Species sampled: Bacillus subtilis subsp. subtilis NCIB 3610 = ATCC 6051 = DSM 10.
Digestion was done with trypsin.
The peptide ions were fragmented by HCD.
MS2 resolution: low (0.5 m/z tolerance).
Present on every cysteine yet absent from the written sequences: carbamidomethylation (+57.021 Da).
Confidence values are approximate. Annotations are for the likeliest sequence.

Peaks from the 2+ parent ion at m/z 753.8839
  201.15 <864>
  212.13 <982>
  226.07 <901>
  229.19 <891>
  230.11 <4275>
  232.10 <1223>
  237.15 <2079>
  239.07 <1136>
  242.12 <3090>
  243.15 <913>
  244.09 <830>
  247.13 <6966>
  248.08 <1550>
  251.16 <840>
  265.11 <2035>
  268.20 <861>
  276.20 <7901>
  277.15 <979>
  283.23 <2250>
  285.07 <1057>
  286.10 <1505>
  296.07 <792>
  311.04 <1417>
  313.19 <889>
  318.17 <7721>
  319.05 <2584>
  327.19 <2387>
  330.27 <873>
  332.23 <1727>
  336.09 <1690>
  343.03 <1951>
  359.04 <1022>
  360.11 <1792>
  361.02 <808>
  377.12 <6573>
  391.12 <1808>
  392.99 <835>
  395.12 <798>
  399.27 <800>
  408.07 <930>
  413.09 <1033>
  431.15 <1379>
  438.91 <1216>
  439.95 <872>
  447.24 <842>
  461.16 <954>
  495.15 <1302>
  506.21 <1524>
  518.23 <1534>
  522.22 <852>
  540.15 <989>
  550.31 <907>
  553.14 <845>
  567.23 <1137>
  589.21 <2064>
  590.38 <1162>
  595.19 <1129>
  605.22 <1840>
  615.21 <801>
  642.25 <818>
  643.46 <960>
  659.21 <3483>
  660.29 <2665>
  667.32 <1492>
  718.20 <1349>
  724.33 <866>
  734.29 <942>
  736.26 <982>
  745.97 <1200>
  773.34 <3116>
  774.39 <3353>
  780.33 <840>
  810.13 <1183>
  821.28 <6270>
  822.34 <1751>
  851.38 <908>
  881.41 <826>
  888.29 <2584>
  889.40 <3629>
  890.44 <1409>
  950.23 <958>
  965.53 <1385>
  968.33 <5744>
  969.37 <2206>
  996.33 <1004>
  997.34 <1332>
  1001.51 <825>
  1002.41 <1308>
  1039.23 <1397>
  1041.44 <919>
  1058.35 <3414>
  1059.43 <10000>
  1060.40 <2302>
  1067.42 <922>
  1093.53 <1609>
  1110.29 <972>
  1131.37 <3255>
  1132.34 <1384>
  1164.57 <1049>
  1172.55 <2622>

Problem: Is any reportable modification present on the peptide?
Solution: No, none to report.

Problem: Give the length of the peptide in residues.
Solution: Number of residues: 14.

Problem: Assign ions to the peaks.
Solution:
232.10 → y2 +GR
360.11 → y3 +Q
461.16 → y4 +T
659.21 → y6 +PT
773.34 → y7 +N
888.29 → y8 +D
1001.51 → y9 +I
1058.35 → y10 +G
265.11 → b2 +YT
336.09 → b3 +A
506.21 → b5 +IG
734.29 → b7 +ID
642.25 → y6-NH3
247.13 → b2-H2O
318.17 → b3-H2O
431.15 → b4-H2O
237.15 → a2

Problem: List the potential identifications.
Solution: YTAIGIDNPTTQGR (firm)

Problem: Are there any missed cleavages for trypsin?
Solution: No missed cleavages.

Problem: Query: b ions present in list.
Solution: b2, b3, b5 and b7.